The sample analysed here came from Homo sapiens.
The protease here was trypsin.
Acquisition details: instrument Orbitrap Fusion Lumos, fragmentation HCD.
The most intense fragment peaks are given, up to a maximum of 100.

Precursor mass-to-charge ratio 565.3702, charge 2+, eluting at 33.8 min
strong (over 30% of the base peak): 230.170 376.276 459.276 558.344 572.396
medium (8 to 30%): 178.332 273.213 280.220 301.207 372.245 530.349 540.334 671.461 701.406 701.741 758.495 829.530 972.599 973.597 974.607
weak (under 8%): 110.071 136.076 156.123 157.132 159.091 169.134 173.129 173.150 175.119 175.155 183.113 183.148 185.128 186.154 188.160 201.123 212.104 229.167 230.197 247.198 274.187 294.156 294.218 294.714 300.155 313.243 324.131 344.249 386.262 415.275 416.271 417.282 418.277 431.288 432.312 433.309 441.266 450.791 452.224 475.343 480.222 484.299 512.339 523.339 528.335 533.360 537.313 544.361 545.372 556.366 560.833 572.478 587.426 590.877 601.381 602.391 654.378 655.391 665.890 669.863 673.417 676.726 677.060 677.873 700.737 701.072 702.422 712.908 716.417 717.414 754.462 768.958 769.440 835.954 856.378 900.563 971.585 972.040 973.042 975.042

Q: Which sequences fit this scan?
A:
- (+229.16)-AASVPVK(+229.16) (near certain, 99%)

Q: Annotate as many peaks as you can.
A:
  230.17 whole tag
  273.21 a1
  301.21 b1
  344.25 a2
  372.25 b2
  376.28 y1
  415.28 y6^2
  431.29 a3
  441.27 b3-H2O
  459.28 b3
  475.34 y2
  530.35 a4
  540.33 b4-H2O
  556.37 precursor-H2O^2
  558.34 b4
  572.40 y3
  655.39 b5
  671.46 y4
  754.46 b6
  758.50 y5
  829.53 y6

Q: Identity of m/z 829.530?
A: The signal at m/z 829.530 corresponds to y6, namely the last 6 residues (ASVPVK), charge 1+.

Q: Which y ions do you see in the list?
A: y1, y2, y3, y4, y5 and y6.

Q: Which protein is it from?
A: Treacle protein (TCOF1, Q13428), residues 726 to 732.

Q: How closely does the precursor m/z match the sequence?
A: Calculated m/z: 565.3709; error: -1.2 ppm.